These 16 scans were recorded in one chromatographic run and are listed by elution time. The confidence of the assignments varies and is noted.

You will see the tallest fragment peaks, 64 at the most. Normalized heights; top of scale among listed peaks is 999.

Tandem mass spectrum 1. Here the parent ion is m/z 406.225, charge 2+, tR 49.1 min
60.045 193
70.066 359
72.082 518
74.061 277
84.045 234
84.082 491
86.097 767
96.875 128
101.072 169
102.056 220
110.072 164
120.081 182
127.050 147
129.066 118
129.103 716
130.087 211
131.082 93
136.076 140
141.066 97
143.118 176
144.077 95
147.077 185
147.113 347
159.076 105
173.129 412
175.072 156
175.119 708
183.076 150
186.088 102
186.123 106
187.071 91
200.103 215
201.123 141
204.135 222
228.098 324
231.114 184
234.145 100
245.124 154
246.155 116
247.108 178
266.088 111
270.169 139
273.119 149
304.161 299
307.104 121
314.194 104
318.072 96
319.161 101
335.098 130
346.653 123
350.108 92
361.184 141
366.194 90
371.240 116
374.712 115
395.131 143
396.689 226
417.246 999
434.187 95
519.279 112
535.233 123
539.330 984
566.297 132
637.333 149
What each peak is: none
Proposed sequence: no peptide assigned

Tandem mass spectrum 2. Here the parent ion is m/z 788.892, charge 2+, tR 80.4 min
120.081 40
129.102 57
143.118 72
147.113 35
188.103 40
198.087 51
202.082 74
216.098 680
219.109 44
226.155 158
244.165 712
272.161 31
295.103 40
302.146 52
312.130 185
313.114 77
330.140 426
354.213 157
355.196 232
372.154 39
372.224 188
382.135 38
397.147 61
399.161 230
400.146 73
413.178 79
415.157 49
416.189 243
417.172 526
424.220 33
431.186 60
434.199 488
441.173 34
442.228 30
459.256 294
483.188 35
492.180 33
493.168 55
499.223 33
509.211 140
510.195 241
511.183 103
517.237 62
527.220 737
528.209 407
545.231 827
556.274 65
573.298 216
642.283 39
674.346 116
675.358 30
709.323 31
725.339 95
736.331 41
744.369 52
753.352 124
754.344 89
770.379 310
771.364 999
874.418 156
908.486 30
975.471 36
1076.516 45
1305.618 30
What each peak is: y9 at 874.418, y10 +T at 975.471, y11 +T at 1076.516, y13 +TQ at 1305.618, b2 +[Carbamidomethyl]-LT at 272.161, b3-18 at 355.196, a1 at 143.118, a2 at 244.165
Proposed sequence: [Carbamidomethyl]-LTTQTTPAGMSAANR - 35%

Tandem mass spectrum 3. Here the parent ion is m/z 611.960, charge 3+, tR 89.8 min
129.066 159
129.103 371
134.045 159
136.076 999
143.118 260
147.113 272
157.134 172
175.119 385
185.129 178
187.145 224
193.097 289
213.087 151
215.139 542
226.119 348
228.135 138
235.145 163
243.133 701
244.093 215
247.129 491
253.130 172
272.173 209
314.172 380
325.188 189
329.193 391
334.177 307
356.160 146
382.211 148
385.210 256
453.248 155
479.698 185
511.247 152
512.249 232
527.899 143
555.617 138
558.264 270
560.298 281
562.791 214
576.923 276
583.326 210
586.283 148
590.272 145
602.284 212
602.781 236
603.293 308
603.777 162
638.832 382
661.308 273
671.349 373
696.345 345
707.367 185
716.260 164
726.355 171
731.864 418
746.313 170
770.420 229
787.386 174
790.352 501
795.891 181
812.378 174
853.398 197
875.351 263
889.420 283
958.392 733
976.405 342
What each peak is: y1 +K at 147.113, y7 at 853.398, y11(2+) at 638.832, y12(2+) +D at 696.345, y13(2+) +A at 731.864, y14(2+) +Q at 795.891, b2 +AG at 129.066, b3 +D at 244.093, y1-18 at 129.103, y14-17(2+) at 787.386
Proposed sequence: AGDQADARPVN[Deamidated]EFESVK - 85%

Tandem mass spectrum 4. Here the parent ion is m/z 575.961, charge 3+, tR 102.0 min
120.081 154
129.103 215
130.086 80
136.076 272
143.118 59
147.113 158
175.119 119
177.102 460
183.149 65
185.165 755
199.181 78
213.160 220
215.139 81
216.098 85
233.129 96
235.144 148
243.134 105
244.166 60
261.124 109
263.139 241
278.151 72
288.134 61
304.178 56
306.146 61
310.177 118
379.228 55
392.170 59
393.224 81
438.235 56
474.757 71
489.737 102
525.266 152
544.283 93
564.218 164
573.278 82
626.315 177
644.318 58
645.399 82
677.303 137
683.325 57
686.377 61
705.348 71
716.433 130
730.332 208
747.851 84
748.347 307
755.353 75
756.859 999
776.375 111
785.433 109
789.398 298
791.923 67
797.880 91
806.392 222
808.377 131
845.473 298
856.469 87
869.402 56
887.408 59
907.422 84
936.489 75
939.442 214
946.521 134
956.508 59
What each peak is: y1 +R at 175.119, y3 +C[Carbamidomethyl]G at 392.170, y5 +GD at 564.218, y6 +L at 677.303, y7 +V at 776.375, y8 +Y at 939.442, b6 at 686.377, b7 +V at 785.433, b7(2+) at 393.224, b8(2+) +Y at 474.757, a2 at 199.181, immonium Y at 136.076
Proposed sequence: LLGHQHVYVLGDC[Carbamidomethyl]GR via the M+2 peak - 90%

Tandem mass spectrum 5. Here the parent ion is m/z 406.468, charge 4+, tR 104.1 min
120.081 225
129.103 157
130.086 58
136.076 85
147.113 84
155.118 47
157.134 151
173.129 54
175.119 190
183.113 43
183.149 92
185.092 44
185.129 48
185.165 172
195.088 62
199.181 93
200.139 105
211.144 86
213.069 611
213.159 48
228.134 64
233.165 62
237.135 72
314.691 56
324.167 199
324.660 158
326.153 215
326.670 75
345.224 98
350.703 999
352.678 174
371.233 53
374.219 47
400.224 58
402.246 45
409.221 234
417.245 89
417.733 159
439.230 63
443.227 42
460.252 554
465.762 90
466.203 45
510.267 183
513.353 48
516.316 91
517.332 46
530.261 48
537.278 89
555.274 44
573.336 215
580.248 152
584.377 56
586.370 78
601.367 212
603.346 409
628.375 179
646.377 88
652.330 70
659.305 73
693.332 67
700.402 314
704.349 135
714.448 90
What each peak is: y1 +R at 175.119, y3 +YT at 439.230, y4 +A at 510.267, y5(2+) +H at 324.167, y6 +G at 704.349, y6(2+) at 352.678, y7(2+) +I at 409.221, y8(2+) +L at 465.762, b2 +VH at 237.135, b5 +GN[Deamidated]G at 466.203, b6 +N at 580.248, b7 +L at 693.332, b9(2+) +LI at 460.252, immonium Y at 136.076
Proposed sequence: VHGN[Deamidated]GNLLIGHAYTR - 90%

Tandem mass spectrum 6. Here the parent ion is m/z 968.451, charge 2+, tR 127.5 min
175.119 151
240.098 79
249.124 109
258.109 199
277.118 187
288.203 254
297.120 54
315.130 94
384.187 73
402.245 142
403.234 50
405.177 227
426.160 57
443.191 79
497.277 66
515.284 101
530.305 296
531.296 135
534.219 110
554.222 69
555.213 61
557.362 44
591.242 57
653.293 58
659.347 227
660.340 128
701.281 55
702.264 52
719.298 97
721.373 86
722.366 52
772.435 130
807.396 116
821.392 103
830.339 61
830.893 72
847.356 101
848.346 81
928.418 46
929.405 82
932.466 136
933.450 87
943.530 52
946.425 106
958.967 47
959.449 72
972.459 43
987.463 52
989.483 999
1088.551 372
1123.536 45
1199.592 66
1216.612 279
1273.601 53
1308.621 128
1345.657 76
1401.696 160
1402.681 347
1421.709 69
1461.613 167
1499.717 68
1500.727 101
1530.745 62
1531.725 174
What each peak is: y1 +R at 175.119, y2 +L at 288.203, y3 +N at 402.245, y5 +GA at 530.305, y6 +E at 659.347, y7 +I at 772.435, y8 +C[Carbamidomethyl] at 932.466, y9 +G at 989.483, y10 +V at 1088.551, y11 +Q at 1216.612, y13 +GQ at 1401.696, y14 +E at 1530.745, b2 +FE at 277.118, b3 +Q at 405.177, b4 +E at 534.219, b5 +G at 591.242, b6 +Q at 719.298, b7 +Q at 847.356, b8 +V at 946.425, y9-17 at 972.459, y11-17 at 1199.592, y15-17(2+) at 821.392, b7-17 at 830.339, b8-18 at 928.418, b8-17 at 929.405, a2 at 249.124, precursor-17(2+) at 959.449, internal-EQ-18 at 240.098, internal-EQ at 258.109, internal-QEG-18 at 297.120, internal-QEG at 315.130, internal-QEGQ at 443.191
Proposed sequence: FEQEGQQVGC[Carbamidomethyl]IEGANLR via the M+1 peak - 85%

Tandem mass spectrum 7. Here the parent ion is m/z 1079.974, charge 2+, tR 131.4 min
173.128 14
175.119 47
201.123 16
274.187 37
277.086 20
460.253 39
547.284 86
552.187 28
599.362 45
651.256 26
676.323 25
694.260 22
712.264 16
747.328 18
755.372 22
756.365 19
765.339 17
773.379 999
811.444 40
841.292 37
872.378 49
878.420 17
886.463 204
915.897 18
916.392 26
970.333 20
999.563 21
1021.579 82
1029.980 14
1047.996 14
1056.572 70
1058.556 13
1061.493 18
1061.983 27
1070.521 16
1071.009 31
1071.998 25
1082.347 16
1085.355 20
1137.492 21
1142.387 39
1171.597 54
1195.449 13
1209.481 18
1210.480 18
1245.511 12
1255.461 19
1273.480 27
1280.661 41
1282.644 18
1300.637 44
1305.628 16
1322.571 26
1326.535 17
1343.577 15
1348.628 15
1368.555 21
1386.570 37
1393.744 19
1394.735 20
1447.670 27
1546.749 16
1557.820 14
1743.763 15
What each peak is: y1 +R at 175.119, y2 +V at 274.187, y4 +GE at 460.253, y5 +S at 547.284, y6 +E at 676.323, y7 +P at 773.379, y8 +L at 886.463, y10 +GL at 1056.572, y11 +D at 1171.597, y12 +E at 1300.637, y13 +M[Oxidation] at 1447.670, b6 at 712.264, b9(2+) +M[Oxidation]ED at 552.187, b11 +GL at 1273.480, b12 +L at 1386.570, y7-18 at 755.372, y12-18 at 1282.644, y16-18 at 1743.763, b6-18 at 694.260, b7-18 at 841.292, b8-18 at 970.333, b9-18 at 1085.355, b10-18 at 1142.387, b11-64 at 1209.481, b11-18 at 1255.461, b12-64 at 1322.571, b12-18 at 1368.555, internal-EM[Oxidation] at 277.086, b11-64 iso1 at 1210.480
Proposed sequence: EMHQGEM[Oxidation]EDGLLPESGEVR - 75%

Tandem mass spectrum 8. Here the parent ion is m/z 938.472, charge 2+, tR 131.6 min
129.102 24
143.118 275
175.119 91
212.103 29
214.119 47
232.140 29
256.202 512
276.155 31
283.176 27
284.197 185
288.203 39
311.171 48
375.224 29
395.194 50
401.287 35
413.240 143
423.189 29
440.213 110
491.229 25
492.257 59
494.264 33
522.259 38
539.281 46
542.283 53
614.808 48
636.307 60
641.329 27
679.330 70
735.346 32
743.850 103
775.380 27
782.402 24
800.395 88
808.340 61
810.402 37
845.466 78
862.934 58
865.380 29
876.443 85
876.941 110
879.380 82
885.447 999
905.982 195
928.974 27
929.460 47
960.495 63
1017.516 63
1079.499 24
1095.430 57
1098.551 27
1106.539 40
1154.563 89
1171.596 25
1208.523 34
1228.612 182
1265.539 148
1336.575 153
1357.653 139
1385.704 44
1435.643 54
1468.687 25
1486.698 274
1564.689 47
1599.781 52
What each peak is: y2 +EK at 276.155, y3 +V at 375.224, y10 at 1106.539, b2 +VN at 214.119, b6 at 641.329, b10 at 1098.551, b15 at 1599.781, b15(2+) at 800.395, y1-18 at 129.102, precursor-64(2+) at 905.982, precursor-18(2+) at 928.974, precursor-17(2+) at 929.460
Proposed sequence: VNIDQAKAEELM[Oxidation]AAVEK via the M+1 peak - 20% / VNIDQ[Deamidated]AKAEELM[Oxidation]AAVEK - 5%
Either deamidation, or the instrument picked a heavier isotope.

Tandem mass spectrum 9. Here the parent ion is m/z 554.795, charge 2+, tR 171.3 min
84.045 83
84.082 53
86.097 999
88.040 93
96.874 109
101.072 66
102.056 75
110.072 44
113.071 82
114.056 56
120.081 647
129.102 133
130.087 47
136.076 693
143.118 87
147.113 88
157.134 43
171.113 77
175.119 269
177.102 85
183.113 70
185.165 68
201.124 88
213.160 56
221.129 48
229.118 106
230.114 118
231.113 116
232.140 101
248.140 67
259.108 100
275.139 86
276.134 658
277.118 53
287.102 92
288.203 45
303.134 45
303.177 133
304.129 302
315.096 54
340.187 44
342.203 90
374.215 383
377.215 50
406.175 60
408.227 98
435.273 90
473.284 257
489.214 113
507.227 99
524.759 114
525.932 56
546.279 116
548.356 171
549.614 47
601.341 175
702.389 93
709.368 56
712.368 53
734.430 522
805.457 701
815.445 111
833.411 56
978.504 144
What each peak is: y1 +R at 175.119, y2 +L at 288.203, y3 +F at 435.273, y4 +I at 548.356, y7 +AGE at 805.457, b2 +[Delta:H(2)C(2)]-NY at 304.129, b2-17 at 287.102, a1 at 113.071, a2 at 276.134, precursor-17(2+) at 546.279, immonium E-18 at 84.045, immonium L/I at 86.097, immonium E at 102.056, immonium F at 120.081, immonium Y at 136.076
Proposed sequence: [Delta:H(2)C(2)]-NYAGEIFLR - 75%

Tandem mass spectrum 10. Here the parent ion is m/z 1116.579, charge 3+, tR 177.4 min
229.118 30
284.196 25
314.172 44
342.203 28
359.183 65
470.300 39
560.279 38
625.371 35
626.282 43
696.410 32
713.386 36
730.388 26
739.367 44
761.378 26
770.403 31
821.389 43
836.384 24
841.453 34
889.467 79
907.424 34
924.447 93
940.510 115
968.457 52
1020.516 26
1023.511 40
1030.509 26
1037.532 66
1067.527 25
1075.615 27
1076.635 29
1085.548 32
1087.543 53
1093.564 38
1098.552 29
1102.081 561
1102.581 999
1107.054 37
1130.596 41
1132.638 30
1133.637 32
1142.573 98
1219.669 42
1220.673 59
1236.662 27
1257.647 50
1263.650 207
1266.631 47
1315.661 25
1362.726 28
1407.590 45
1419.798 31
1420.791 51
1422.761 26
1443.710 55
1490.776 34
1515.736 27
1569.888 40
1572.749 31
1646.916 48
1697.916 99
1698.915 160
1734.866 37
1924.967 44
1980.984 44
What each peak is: none
Proposed sequence: none found

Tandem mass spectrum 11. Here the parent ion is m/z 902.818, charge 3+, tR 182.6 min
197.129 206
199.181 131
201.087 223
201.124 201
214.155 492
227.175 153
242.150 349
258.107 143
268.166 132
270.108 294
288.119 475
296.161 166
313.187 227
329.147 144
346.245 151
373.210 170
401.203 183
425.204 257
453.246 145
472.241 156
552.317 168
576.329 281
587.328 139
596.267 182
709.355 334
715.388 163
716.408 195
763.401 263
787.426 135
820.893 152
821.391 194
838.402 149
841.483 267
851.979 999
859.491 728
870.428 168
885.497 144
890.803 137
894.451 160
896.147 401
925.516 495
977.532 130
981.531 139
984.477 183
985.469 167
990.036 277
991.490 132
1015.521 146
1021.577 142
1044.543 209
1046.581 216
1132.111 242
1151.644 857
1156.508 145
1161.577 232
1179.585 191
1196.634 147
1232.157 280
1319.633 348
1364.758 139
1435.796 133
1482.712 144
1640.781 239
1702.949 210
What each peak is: y3 +KAK at 346.245, y10 at 1151.644, y10(2+) at 576.329, y12 +NV at 1364.758, y13 +A at 1435.796, y16 +PGL at 1702.949, y16(2+) at 851.979, y17(2+) +F at 925.516, y18(2+) +E at 990.036, y19(2+) +L at 1046.581, y21(2+) +GN at 1132.111, y22(2+) +E at 1196.634, y23(2+) +A at 1232.157, b2 +QL at 242.150, b3 +A at 313.187, y2-17 at 201.124, y18-17(2+) at 981.531, b3-17 at 296.161, b4-17 at 425.204, b6-17 at 596.267, b7-17 at 709.355, b8-17 at 838.402, b9-18 at 984.477, b9-17 at 985.469, a2 at 214.155, precursor-18(3+) at 896.147, internal-VP at 197.129, internal-AE at 201.087, internal-AEG at 258.107, internal-PGL at 268.166, internal-PGLAN at 453.246, internal-PGLANV at 552.317
Proposed sequence: QLAEGNLEFPGLANVPTHLELDKAK via the M+2 peak - 90%

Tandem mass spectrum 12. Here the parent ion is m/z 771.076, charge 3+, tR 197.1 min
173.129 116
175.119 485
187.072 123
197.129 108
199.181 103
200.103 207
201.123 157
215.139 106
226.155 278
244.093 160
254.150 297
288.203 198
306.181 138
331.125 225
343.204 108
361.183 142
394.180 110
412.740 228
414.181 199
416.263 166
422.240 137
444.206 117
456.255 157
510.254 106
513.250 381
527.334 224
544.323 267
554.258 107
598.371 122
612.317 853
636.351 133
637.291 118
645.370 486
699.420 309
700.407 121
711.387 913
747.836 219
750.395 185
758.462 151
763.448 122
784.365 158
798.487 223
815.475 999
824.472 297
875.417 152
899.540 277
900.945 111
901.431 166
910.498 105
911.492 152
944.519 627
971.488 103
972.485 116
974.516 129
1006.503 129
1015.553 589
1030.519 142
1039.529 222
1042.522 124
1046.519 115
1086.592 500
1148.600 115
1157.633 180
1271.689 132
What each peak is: y1 +R at 175.119, y2 +L at 288.203, y3 +Q at 416.263, y4 +Q at 544.323, y5 +T at 645.370, y7 +GL at 815.475, y8 +E at 944.519, y9 +A at 1015.553, y10 +A at 1086.592, y11 +A at 1157.633, b2 +[Carbamidomethyl]-PV at 254.150, b3 +C[Carbamidomethyl] at 414.181, b4 +V at 513.250, b5 +V at 612.317, b6 +V at 711.387, b7 +L at 824.472, a2 at 226.155, internal-LS-28 at 173.129, internal-EG at 187.072, internal-LT-18 at 197.129, internal-QA at 200.103, internal-LS at 201.123, internal-LT at 215.139, internal-DQ at 244.093, internal-SDQ at 331.125, internal-LSDQ at 444.206
Proposed sequence: [Carbamidomethyl]-PVC[Carbamidomethyl]VVVLSDQAAAEGLTQQLR - 70%

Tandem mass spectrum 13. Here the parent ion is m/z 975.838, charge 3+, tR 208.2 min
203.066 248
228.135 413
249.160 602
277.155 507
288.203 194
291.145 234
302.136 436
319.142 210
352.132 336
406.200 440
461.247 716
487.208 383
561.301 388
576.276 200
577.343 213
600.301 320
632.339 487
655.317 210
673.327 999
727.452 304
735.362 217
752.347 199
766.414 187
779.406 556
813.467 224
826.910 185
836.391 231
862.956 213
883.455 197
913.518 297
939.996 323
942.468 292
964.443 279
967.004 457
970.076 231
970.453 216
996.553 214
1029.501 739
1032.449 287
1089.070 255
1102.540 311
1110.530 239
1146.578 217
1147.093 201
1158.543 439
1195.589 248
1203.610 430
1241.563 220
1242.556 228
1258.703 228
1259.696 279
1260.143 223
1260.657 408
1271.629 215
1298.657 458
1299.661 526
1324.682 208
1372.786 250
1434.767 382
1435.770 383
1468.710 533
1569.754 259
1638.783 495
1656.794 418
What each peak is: y2 +LR at 288.203, y6 at 766.414, y14(2+) at 826.910, y15(2+) +I at 883.455, y16(2+) +L at 939.996, y17(2+) +I at 996.553, y19(2+) +GQ at 1089.070, y20(2+) +D at 1146.578, y21(2+) +N at 1203.610, y22(2+) +I at 1260.143, y23(2+) +E at 1324.682, b2 +LY at 277.155, b3 +E at 406.200, b9-17 at 1029.501, a2 at 249.160
Proposed sequence: LYEINDGQILIDDNDISKVDLYSLR via the M+1 peak - 90%

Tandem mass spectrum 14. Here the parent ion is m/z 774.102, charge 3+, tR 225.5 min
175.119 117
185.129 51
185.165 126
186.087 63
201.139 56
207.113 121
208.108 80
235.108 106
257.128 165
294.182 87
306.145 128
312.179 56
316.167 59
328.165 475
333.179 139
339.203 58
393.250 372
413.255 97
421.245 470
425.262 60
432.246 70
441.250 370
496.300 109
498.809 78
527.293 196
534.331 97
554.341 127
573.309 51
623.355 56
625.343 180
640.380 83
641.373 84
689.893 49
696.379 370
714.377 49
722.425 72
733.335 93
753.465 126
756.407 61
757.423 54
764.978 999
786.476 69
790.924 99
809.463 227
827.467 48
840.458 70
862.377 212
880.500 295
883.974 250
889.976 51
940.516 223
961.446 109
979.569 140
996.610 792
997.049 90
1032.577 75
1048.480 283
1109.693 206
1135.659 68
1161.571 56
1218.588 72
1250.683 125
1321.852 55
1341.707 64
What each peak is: y1 +R at 175.119, y5 at 527.293, y6 +L at 640.380, y7 +I at 753.465, y4-17(2+) at 207.113, y6-17 at 623.355, y6-17(2+) at 312.179
Proposed sequence: ASWDVLLQPSLAGQVILPASPR via the M+2 peak - 55%

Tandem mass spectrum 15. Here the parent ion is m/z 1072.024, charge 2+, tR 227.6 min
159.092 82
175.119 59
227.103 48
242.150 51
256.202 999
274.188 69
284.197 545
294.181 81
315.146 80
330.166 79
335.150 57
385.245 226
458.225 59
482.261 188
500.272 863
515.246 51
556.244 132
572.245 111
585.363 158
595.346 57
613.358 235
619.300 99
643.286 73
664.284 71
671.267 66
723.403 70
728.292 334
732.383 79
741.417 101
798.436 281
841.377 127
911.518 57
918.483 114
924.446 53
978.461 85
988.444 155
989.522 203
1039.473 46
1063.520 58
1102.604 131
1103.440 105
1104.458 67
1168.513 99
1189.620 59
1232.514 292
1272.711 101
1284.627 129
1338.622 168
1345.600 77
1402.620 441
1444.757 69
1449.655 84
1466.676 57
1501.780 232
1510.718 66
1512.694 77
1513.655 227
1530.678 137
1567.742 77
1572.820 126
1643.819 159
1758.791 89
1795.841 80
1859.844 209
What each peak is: y2 +FK at 294.181, y4 +M[Oxidation]D at 556.244, y5 +D at 671.267, y6 +G at 728.292, y7 +L at 841.377, y8 +F at 988.444, y10 +ED at 1232.514, y11 +I at 1345.600, y12 +G at 1402.620, y13 +Q at 1530.678, y15 +DI at 1758.791, y16 +T at 1859.844, b2 +[Carbamidomethyl]-IL at 284.197, b3 +T at 385.245, b4 +D at 500.272, b5 +I at 613.358, b6 +Q at 741.417, b7 +G at 798.436, b8 +I at 911.518, y8-64 at 924.446, y9-64 at 1039.473, y10-64 at 1168.513, y12-64 at 1338.622, y13-64 at 1466.676, y13-17 at 1513.655, y16-64 at 1795.841, b4-18 at 482.261, b5-18 at 595.346, b6-18 at 723.403, a2 at 256.202, a5 at 585.363, internal-IQ at 242.150, internal-LTD at 330.166, internal-TDIQ at 458.225
Proposed sequence: [Carbamidomethyl]-ILTDIQGIEDFLGDM[Oxidation]DFK - 60% / [Carbamidomethyl]-ILTDIQGLEDFLGDM[Oxidation]DFK - 10%
Leucine and isoleucine cannot be told apart here.

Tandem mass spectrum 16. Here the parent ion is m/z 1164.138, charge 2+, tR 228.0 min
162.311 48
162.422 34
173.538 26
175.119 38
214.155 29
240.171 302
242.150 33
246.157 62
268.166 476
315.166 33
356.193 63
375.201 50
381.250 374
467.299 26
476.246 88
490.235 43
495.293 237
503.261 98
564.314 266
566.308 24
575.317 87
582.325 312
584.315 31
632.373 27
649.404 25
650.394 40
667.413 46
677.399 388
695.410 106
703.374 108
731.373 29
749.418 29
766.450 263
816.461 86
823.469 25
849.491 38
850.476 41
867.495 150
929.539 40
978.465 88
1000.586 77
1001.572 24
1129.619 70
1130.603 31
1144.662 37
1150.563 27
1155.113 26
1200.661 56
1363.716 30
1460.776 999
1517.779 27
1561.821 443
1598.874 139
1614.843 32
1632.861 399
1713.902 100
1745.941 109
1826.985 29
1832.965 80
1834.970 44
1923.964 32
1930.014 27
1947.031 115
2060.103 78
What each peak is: y1 +R at 175.119, y2 +A at 246.157, y3 +E at 375.201, y4 +T at 476.246, y5 +V at 575.317, y6 +Q at 703.374, y7 +L at 816.461, y8 +L at 929.539, y9 +A at 1000.586, y10 +E at 1129.619, y11 +A at 1200.661, y12 +Y at 1363.716, y13 +P at 1460.776, y14 +T at 1561.821, y15 +A at 1632.861, y16 +L at 1745.941, y17 +S at 1832.965, y18 +N at 1947.031, y19 +L at 2060.103, b2 +[Carbamidomethyl]-PL at 268.166, b3 +L at 381.250, b4 +N at 495.293, b5 +S at 582.325, b6 +L at 695.410, b7 +A at 766.450, b8 +T at 867.495, y15-18 at 1614.843, b5-18 at 564.314, b6-18 at 677.399, b7-17 at 749.418, b8-18 at 849.491, b8-17 at 850.476, a2 at 240.171, a4 at 467.299, a6 at 667.413, internal-LQ-28 at 214.155, internal-LQ at 242.150, internal-LNS at 315.166
Proposed sequence: [Carbamidomethyl]-PLLNSLATPYAEALLQVTEAR - 75%

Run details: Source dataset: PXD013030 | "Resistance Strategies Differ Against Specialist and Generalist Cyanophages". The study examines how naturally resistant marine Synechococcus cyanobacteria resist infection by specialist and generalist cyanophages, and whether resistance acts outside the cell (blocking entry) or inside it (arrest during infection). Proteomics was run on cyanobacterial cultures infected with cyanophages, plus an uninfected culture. Experimental condition: organism: Synechococcus; treatment: cyanophage infection. The protein sample was treated with trypsin for digestion. These are HCD spectra acquired on Q Exactive.